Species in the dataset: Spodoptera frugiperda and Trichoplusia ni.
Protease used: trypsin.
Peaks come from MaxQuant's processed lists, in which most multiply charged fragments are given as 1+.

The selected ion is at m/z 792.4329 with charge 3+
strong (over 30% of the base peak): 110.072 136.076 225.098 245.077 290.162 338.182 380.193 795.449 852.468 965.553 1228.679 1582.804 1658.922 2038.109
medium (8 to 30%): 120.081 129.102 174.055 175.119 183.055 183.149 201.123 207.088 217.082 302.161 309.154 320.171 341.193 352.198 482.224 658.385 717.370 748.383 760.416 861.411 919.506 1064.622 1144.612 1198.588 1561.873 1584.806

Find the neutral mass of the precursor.
Computed: 2374.277 Da. Method: (m/z − 1.00728) × 3.

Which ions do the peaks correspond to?
175.12 -> y1 +R, 658.39 -> y5, 795.45 -> y6 +H, 852.47 -> y7 +G, 965.55 -> y8 +L, 1064.62 -> y9 +V, 1561.87 -> y14, 1658.92 -> y15 +P, 2038.11 -> y19, 225.10 -> b2 +HS, 338.18 -> b3 +I, 717.37 -> b7, 1198.59 -> b12, 207.09 -> b2-H2O, 320.17 -> b3-H2O, 201.12 -> SI internal, 309.15 -> PPN internal, 380.19 -> HLE internal, 482.22 -> PPSAE internal, 110.07 -> H immonium

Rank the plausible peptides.
#1 HSIPPNAPPSAELVLGHLEQLR (confidence 99%)